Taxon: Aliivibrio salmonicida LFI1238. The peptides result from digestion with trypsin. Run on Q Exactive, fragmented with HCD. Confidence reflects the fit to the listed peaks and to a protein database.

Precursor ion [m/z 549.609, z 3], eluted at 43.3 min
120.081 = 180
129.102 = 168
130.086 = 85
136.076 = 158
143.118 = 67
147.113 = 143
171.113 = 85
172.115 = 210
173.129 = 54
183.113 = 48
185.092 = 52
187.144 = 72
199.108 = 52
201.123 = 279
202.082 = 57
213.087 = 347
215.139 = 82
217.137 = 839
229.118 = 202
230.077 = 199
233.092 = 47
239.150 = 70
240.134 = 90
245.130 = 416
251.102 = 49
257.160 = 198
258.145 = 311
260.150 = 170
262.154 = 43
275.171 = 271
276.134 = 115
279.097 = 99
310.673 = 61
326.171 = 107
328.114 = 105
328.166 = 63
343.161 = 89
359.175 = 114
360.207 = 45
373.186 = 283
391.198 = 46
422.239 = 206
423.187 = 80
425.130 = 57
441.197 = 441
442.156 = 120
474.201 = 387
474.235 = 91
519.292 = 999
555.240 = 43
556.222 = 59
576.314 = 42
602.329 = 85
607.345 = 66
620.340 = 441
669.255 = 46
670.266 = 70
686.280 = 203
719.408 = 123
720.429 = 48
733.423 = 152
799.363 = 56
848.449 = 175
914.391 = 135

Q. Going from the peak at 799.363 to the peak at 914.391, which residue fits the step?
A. The spacing of 115.028 matches aspartate (D), whose residue mass is 115.027.

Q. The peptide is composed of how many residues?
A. It contains 14 residues.

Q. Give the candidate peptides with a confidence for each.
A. MINDPDLDITPFQK
Probability correct: 99%

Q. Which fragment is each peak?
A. y1 at 147.113; y2 at 275.171; y3 at 422.239; y4 at 519.292; y4++ at 260.150; y5 at 620.340; y5++ at 310.673; y6 at 733.423; y7 at 848.449; b2 at 245.130; b3 at 359.175; b4 at 474.201; b6 at 686.280; b7 at 799.363; b8 at 914.391; y1-H2O at 129.102; y1-NH3 at 130.086; y2-H2O at 257.160; y2-NH3 at 258.145; y5-H2O at 602.329; b6-NH3 at 669.255; a2 at 217.137; int. TP-CO at 171.113; int. DP-CO at 185.092; int. IT-CO at 187.144; int. TP at 199.108; int. DL-CO at 201.123; int. ND-CO at 202.082; int. DP at 213.087; int. IT at 215.139; int. DL at 229.118; int. ND at 230.077; int. FQ at 276.134; int. PDL at 326.171; int. DPD at 328.114; int. IND at 343.161; int. PFQ at 373.186; int. DPDL at 441.197; int. NDPD at 442.156; int. TPFQ at 474.235; immonium F at 120.081

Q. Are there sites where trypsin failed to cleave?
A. It has none.

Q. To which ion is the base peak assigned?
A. The ion observed at m/z 519.292 is y4. It represents the last 4 residues (PFQK), charge 1+.

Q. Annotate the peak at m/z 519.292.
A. Assignment for m/z 519.292: y4, i.e. the last 4 residues (PFQK), charge 1+.

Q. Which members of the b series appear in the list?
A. b2, b3, b4, b6, b7 and b8.